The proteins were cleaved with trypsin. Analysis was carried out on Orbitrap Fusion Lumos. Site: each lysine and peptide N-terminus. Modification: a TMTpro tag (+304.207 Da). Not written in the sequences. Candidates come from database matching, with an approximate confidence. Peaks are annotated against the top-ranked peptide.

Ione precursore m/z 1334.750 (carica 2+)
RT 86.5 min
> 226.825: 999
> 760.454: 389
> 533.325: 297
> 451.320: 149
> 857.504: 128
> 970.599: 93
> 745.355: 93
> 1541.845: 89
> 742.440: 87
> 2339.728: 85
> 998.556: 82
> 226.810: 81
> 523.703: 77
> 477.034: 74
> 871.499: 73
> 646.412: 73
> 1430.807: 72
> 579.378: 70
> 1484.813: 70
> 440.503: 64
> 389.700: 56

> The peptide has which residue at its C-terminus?
K, that is, lysine.

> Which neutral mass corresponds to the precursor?
2667.485 Da, from (m/z − 1.00728) × 2.

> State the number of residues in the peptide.
The peptide is 18 residues long.

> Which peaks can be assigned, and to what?
- 451.320: y(1) +K
- 579.378: y(2) +Q
- 742.440: y(3) +Y
- 998.556: y(5) +QQ
- 533.325: b(2) +LD
- 646.412: b(3) +L
- 760.454: b(4) +N
- 857.504: b(5) +P
- 970.599: b(6) +I

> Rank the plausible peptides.
LDLNPIGTGPFQLQQYQK, 0.99

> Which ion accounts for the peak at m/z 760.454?
m/z: 760.454 | Ion: b(4) | Description: the first 4 residues (LDLN), charge 1+